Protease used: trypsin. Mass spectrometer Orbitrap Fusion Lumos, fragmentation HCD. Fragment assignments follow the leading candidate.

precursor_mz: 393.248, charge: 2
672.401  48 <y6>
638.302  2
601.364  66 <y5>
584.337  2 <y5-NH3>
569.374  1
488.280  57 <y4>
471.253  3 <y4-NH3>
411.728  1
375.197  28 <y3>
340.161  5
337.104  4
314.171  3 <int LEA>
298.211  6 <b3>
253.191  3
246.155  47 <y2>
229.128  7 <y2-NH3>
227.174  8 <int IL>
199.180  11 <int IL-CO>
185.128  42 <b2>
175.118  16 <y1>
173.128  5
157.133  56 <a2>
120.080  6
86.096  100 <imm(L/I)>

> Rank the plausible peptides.
IAILEAR
Confidence: secure, 98%
Close rivals: none

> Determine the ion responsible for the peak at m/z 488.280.
Peak at m/z 488.280, assigned y4: the last 4 residues (LEAR), charge 1+.

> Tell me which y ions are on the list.
y1, y2, y3, y4, y5 and y6.

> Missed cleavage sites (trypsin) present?
Zero missed sites.